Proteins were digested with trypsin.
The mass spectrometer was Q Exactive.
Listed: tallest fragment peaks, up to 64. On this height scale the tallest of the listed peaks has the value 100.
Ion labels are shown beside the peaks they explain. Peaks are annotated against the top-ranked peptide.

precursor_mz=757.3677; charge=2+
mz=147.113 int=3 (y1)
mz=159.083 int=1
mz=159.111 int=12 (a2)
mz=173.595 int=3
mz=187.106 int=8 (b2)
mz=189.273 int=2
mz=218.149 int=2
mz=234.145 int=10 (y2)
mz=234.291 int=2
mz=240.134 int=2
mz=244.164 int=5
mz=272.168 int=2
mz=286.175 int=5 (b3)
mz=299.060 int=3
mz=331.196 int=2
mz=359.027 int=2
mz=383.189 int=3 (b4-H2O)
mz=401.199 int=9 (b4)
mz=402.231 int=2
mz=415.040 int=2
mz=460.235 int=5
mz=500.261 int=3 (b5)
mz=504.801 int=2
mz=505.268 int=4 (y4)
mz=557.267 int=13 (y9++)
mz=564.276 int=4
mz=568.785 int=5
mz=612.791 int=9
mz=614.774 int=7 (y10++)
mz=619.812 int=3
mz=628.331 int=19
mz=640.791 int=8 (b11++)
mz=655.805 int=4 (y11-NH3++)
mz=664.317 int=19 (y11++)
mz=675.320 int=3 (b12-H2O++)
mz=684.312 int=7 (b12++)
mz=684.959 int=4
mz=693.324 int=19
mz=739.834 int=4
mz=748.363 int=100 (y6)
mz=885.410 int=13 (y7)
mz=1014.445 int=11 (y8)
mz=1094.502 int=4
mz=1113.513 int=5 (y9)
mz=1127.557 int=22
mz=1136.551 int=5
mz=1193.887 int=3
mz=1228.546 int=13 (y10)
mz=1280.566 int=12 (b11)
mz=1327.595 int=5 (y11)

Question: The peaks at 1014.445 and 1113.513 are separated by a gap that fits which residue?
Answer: The observed gap, 99.068, agrees with the residue mass of valine (V), 99.068.

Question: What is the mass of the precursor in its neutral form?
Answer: Evaluating 2 × (m/z − 1.00728) gives 1512.721 Da.

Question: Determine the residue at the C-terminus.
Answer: Lysine (K)

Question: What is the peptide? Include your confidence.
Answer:
  SVVDVEHQDRDSK, probability 0.99

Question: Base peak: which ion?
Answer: It is y6 at m/z 748.363: the last 6 residues (QDRDSK), charge 1+.

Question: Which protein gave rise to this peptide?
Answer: N6-adenosine-methyltransferase non-catalytic subunit MTB (MTB, Q94AI4), residues 57 to 69 (shared; other genes: 3).